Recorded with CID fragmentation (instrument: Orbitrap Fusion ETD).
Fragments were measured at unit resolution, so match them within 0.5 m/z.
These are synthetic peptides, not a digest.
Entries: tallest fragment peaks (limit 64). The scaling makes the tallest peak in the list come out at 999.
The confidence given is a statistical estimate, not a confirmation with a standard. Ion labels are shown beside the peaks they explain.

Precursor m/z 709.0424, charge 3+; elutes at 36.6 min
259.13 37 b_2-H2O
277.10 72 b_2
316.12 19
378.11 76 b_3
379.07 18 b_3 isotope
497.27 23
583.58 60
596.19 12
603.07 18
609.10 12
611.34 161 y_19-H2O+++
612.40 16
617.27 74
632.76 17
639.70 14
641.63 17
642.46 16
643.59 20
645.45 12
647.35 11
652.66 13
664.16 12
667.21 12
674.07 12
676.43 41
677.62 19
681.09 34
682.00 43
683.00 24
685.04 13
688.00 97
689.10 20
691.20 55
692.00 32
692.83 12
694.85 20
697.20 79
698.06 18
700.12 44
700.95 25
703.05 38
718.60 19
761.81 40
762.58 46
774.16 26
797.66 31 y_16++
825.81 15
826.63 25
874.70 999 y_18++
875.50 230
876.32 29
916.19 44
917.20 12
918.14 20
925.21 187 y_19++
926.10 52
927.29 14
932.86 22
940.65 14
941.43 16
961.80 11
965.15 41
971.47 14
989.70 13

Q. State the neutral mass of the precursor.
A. Subtract 1.00728 from the m/z and multiply the result by 3: 2124.105 Da.

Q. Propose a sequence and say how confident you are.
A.
1. M[+15.9949]ETPGASASSLLLPAASRPPR (high, 99%)